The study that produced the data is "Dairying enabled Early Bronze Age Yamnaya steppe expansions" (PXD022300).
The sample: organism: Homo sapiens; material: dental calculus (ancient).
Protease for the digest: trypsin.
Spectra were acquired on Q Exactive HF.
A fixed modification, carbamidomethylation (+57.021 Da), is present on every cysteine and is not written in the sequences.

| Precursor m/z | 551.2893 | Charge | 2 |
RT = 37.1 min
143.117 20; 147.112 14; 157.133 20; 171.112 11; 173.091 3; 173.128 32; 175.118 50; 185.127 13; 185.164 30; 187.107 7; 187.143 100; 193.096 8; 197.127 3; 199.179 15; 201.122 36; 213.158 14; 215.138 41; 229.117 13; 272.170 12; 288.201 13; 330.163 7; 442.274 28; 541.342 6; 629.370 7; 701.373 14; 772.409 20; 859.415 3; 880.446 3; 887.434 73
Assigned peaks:
m/z 175.118: y1 +R
m/z 272.170: y2 +P
m/z 442.274: y4 +GI
m/z 541.342: y5 +V
m/z 701.373: y6 +C
m/z 772.409: y7 +A
m/z 887.434: y8 +D
m/z 215.138: b2 +TL
m/z 330.163: b3 +D
m/z 197.127: b2-H2O
m/z 187.143: a2
m/z 143.117: GI-CO internal
m/z 171.112: GI internal
m/z 201.122: LD-CO internal
m/z 229.117: LD internal
Candidate sequences:
#1 TLDACVGIPR | confident
Elemental formula: C46H80N14O15S
Share of listed intensity explained: 71%
Bonds covered: 7 of 9
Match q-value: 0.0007
Neutral mass: 1100.564 Da